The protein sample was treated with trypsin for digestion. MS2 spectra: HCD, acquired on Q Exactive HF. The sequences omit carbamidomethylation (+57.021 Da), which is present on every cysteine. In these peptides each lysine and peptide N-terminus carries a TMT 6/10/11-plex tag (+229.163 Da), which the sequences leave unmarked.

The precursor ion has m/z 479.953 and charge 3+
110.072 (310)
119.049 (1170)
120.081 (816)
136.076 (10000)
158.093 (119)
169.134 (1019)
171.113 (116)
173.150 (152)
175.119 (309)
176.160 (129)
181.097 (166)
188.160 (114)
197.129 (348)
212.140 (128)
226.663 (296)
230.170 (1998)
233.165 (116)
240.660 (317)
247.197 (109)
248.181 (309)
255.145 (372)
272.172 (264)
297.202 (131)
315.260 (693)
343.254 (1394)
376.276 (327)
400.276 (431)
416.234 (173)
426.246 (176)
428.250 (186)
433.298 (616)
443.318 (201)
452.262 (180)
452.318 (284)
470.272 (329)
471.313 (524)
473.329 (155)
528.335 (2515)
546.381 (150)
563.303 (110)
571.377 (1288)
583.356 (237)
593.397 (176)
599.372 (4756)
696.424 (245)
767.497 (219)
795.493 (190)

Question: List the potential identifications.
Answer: LHLFDIPTPR (very high)

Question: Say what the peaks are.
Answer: y1 (175.119) | y2 (272.172) | y4 (470.272) | y5 (583.356) | b1 (343.254) | b2 2+ (240.660) | b3 (593.397) | b3 2+ (297.202) | b5 2+ (428.250) | y1-NH3 (158.093) | y2-NH3 (255.145) | y4-H2O (452.262) | a1 (315.260) | a2 (452.318) | Imm-H (110.072) | Imm-F (120.081) | intact tag (230.170)

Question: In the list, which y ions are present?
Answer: y1, y2, y4 and y5.

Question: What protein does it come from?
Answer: Uncharacterized protein (EMIHUDRAFT_206468, R1EEV2), residues 706 to 715; it is shared, with other genes numbering 1.